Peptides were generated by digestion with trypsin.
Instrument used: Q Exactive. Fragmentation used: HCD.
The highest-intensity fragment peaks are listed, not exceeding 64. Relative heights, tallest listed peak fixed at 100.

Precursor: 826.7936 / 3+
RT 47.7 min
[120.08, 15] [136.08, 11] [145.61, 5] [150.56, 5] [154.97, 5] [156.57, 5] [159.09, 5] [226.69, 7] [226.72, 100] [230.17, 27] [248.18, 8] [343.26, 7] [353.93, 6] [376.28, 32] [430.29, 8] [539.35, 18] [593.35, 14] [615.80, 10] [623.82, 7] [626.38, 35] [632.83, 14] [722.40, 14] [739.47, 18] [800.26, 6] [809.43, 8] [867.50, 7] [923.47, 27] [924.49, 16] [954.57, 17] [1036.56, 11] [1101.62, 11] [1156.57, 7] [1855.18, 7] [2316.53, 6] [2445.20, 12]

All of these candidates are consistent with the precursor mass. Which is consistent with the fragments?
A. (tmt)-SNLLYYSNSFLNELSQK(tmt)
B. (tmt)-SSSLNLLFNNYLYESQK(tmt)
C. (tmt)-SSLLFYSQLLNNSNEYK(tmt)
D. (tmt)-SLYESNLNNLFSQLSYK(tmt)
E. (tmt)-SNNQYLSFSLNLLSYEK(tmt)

D, peptide (tmt)-SLYESNLNNLFSQLSYK(tmt). b and y ions with a match: 1 for A, 1 for B, 2 for C, 13 for D and 2 for E.

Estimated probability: 0.99
Peaks accounted for: 120.08 F immonium, 136.08 Y immonium, 230.17 tag ion, 376.28 y1, 430.29 b2, 539.35 y2, 593.35 b3, 626.38 y3, 722.40 b4, 739.47 y4, 809.43 b5, 867.50 y5, 923.47 b6, 954.57 y6, 1036.56 b7, 1101.62 y7